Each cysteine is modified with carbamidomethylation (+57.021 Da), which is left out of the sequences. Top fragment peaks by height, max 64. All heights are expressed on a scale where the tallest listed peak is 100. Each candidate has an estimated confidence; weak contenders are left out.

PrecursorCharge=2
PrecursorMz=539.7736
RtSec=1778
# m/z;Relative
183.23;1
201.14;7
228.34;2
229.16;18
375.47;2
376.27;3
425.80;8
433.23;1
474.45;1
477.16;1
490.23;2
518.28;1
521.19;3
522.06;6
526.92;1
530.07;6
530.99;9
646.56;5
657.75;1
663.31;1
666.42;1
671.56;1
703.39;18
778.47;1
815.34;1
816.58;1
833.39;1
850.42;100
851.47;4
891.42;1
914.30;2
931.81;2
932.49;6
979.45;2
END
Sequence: VQ[Deamidated]FGGDEVVK
Confidence: 0.98
Share of listed intensity explained: 82%
Observed mass: 1077.533 Da
Order taken from the database: V1-Q2, D6-V9
Fragment assignments: [(850.42, "y8"), (703.39, "y7"), (229.16, "b2"), (530.99, "precursor-H2O^2"), (425.80, "y8^2"), (201.14, "a2"), (932.49, "b9"), (646.56, "y6"), (851.47, "y8 13C"), (376.27, "b3"), (228.34, "y2-H2O"), (490.23, "b5")]

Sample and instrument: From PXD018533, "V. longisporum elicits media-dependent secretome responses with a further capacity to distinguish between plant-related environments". Source species: Verticillium longisporum. Conditions of this sample: strain: Vl43; material: culture supernatant (exoproteome); medium: simulated xylem medium; time: 4 days in test medium after 4 days pre-culture. Cleaved with trypsin. Instrument and fragmentation method: LTQ Orbitrap Velos, CID. MS2 resolution: low (0.5 m/z tolerance).